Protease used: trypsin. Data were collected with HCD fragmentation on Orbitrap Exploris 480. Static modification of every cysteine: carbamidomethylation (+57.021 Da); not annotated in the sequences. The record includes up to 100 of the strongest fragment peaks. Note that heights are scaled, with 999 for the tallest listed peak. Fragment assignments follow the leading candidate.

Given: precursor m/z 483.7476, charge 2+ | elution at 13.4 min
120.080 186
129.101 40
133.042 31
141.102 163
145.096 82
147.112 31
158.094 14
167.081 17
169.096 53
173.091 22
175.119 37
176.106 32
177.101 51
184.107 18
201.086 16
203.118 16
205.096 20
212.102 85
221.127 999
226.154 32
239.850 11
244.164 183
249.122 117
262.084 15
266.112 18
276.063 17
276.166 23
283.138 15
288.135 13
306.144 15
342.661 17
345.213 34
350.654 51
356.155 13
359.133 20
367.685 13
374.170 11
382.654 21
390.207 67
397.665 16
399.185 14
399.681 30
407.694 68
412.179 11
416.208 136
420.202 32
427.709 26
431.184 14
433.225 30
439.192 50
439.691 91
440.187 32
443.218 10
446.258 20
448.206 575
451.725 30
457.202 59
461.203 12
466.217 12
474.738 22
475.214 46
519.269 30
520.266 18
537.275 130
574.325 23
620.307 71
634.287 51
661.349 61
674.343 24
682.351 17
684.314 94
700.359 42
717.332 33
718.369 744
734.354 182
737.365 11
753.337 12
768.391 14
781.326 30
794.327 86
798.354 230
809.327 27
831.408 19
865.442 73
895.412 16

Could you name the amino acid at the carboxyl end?
K, that is, lysine.

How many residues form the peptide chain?
9 residues.

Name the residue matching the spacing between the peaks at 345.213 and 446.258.
Observed difference: 101.045. Matching residue: threonine (T). Residue mass: 101.048.

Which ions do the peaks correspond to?
imm F 120.080
y1-H2O 129.101
y1 147.112
int FG-CO 177.101
int FG 205.096
a2 221.127
y2-H2O 226.154
y2 244.164
b2 249.122
b3-H2O 288.135
b3 306.144
y3 345.213
y8++ 433.225
y4 446.258
p-H2O++ 474.738
y5 574.325
y6 661.349
y7-H2O 700.359
y7 718.369
y8 865.442

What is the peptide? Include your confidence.
TFGSQTTPK (high)

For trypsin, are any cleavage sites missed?
None present.

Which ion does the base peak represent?
m/z 221.127 is a2: the first 2 residues (TF), charge 1+, minus CO.

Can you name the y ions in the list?
y1, y2, y3, y4, y5, y6, y7 and y8.

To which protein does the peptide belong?
ATP-dependent RNA helicase glh-4 (glh-4, O76743), residues 65 to 73.